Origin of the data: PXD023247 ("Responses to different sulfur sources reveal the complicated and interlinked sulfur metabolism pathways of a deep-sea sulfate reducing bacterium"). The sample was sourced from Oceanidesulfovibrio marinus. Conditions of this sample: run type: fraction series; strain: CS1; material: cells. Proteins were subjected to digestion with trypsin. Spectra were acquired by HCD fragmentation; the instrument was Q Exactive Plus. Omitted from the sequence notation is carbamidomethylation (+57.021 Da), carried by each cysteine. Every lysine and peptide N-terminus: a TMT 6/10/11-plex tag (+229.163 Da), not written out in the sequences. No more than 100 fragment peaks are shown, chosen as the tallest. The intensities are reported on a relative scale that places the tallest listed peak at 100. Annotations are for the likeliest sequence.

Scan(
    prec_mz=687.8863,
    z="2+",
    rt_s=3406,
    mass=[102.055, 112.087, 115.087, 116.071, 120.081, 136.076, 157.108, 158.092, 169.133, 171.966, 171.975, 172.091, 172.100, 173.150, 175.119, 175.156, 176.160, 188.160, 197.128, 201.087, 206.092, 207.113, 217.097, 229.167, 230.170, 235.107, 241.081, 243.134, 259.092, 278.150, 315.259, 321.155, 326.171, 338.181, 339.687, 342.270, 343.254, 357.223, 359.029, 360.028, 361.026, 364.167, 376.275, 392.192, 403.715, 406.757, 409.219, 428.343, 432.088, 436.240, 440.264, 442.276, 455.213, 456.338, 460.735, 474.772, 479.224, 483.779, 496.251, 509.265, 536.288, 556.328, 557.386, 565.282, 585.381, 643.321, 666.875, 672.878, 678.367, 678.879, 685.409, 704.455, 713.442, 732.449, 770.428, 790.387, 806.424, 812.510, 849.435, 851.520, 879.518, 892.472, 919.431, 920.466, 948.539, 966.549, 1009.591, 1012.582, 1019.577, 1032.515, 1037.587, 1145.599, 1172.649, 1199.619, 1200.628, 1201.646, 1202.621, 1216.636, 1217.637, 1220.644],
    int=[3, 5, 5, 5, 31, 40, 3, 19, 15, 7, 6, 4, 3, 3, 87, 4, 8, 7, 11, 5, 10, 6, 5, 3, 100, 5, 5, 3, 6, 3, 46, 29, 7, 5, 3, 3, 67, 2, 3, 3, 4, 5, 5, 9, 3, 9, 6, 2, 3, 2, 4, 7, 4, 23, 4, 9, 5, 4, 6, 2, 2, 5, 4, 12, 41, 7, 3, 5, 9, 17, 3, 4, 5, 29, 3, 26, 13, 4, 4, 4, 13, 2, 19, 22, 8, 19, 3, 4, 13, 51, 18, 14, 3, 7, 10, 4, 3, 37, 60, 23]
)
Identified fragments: y1 +R (175.119), y2 +Y (338.181), y3 +A (409.219), y4 +S (496.251), y5 +F (643.321), y6 +F (790.387), y7 +E (919.431), y8 +L (1032.515), b1 +I (343.254), b2 +L (456.338), b3 +E (585.381), b4 +F (732.449), b5 +F (879.518), b6 +S (966.549), b7 +A (1037.587), y1-H2O (157.108), y1-NH3 (158.092), y2-NH3 (321.155), y3-NH3 (392.192), y4-NH3 (479.224), b6-H2O (948.539), b7-H2O (1019.577), a1 (315.259), a2 (428.343), a3 (557.386), a4 (704.455), a5 (851.520), a7 (1009.591), prec-H2O++ (678.879), internal FS-CO (207.113), internal FS-H2O (217.097), internal FS (235.107), internal LE (243.134), immonium E (102.055), immonium R-NH3 (112.087), immonium F (120.081), immonium Y (136.076), intact tag (230.170)
Best match: ILEFFSAYR
Confidence: 99%
Monoisotopic mass: 1373.7546 Da
Explained intensity: 63%
Bonds covered: 8 of 8
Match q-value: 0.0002
Order not fixed by the main ion series: none